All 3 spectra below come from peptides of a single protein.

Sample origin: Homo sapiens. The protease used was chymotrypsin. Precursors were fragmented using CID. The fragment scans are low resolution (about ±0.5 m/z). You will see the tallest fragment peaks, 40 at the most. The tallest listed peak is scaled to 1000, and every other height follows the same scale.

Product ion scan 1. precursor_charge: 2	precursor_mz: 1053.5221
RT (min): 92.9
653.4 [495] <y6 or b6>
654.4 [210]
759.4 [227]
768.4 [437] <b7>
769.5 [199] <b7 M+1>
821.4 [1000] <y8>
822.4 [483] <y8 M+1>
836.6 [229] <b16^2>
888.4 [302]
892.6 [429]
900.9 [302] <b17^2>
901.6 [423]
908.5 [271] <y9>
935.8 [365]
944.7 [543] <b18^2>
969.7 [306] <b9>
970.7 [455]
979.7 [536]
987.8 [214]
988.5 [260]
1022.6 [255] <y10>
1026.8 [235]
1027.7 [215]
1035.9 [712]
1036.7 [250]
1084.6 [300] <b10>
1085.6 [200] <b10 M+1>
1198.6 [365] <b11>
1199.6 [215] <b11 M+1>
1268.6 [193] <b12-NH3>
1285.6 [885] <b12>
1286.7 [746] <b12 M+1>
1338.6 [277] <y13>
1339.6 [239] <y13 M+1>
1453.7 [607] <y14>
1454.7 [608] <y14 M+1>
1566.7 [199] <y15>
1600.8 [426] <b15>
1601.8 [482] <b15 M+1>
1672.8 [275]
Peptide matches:
- VKVNVLDSNDNSPAFAESSL [very strong]

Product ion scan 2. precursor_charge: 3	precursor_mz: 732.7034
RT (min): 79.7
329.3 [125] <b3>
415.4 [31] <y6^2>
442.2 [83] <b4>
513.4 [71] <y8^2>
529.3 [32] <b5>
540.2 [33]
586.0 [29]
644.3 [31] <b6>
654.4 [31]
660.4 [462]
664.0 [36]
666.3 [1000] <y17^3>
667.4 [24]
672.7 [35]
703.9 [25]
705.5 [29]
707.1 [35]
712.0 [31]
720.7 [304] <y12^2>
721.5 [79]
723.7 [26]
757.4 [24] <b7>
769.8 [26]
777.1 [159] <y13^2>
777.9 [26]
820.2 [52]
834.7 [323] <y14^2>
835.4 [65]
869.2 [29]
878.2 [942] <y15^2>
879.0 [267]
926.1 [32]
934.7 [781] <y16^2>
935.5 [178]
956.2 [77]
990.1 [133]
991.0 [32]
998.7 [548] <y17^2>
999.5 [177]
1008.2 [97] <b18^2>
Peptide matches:
- SIQISDINDNAPVFEKSRY [very strong]

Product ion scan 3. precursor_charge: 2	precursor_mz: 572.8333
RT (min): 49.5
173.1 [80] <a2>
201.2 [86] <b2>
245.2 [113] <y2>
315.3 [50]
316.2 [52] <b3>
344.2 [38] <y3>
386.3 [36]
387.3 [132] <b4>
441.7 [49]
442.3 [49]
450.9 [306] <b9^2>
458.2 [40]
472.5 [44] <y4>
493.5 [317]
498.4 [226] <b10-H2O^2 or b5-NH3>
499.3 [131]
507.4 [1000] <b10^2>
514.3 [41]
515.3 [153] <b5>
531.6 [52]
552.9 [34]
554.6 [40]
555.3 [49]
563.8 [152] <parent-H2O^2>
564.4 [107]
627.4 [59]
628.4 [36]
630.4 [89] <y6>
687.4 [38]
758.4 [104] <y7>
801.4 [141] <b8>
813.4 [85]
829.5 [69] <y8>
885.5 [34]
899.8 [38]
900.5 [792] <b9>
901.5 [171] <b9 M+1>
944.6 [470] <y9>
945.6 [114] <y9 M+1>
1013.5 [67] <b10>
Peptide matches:
- SIDAKTGQVIL [very strong]

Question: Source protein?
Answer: Protocadherin-12 (PCDH12, Q9NPG4).

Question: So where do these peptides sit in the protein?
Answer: VKVNVLDSNDNSPAFAESSL (230-249), SIDAKTGQVIL (296-306), SIQISDINDNAPVFEKSRY (447-465).

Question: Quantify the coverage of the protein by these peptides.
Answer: 50 of its 1184 residues (4%).